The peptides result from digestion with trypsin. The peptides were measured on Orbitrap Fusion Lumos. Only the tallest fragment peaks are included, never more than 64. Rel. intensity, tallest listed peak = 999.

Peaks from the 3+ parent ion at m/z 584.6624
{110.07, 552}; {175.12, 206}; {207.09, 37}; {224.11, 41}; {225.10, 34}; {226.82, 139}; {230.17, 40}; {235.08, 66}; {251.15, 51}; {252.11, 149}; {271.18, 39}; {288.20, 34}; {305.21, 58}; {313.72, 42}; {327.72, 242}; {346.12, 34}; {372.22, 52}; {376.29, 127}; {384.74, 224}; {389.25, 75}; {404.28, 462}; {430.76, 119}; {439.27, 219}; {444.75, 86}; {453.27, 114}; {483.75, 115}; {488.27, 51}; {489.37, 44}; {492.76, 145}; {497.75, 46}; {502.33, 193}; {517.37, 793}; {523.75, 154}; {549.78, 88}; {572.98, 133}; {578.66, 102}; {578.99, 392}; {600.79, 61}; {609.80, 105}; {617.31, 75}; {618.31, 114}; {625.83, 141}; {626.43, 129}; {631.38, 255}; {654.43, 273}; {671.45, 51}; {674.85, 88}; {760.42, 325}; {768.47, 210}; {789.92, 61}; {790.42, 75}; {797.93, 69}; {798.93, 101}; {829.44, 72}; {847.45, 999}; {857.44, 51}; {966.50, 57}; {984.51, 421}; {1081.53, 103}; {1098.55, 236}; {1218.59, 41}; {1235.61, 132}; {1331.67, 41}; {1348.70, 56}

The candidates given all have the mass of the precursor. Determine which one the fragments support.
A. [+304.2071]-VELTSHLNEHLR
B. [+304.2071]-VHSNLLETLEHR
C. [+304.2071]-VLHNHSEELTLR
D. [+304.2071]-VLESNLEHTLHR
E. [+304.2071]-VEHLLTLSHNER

Option C.

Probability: 0.99
Assigned peaks:
- 110.07: immonium H
- 175.12: y1
- 207.09: HS-H2O internal
- 224.11: HN-CO internal
- 225.10: HS internal
- 251.15: LH internal
- 252.11: HN internal
- 271.18: y2-NH3
- 288.20: y2
- 305.21: cleaved tag
- 327.72: b3++
- 346.12: SEE internal
- 372.22: y3-NH3
- 376.29: a1
- 384.74: b4++
- 389.25: y3
- 404.28: b1
- 444.75: b5-NH3++
- 453.27: b5++
- 483.75: y8-H2O++
- 488.27: b6-NH3++
- 489.37: a2
- 492.76: y8++
- 502.33: y4
- 517.37: b2
- 549.78: y9++
- 578.66: parent-H2O+++
- 578.99: parent-NH3+++
- 609.80: y10-NH3++
- 617.31: b8-NH3++
- 618.31: y10++
- 625.83: b8++
- 626.43: a3
- 631.38: y5
- 654.43: b3
- 674.85: y11++
- 760.42: y6
- 768.47: b4
- 829.44: y7-H2O
- 847.45: y7
- 966.50: y8-H2O
- 984.51: y8
- 1081.53: y9-NH3
- 1098.55: y9
- 1218.59: y10-NH3
- 1235.61: y10
- 1331.67: y11-NH3
- 1348.70: y11